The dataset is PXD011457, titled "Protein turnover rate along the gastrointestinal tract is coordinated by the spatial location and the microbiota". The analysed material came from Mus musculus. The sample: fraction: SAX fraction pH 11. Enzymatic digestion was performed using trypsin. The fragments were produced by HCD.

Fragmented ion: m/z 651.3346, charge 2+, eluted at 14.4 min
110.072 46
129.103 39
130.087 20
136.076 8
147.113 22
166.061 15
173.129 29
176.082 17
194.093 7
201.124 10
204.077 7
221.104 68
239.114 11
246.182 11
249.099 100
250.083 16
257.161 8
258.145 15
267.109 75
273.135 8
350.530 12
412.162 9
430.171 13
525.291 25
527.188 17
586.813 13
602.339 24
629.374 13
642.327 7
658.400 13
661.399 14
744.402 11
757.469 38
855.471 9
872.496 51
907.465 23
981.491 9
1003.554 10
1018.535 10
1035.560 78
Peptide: EHYDVARGVQK (99%)
Modified residues: none
Theoretical neutral mass: 1300.6524 Da
Explained intensity: 65%
Bond coverage: 6 of 10
Observed mass: 1300.655 Da
Labelled peaks:
110.07 imm. H
129.10 y1-H2O
130.09 y1-NH3
136.08 imm. Y
147.11 y1
239.11 a2
249.10 b2-H2O
257.16 y2-H2O
258.15 y2-NH3
267.11 b2
412.16 b3-H2O
430.17 b3
527.19 b4-H2O
586.81 y10^2
642.33 parent-H2O^2
658.40 y6
757.47 y7
855.47 y8-NH3
872.50 y8
1018.54 y9-NH3
1035.56 y9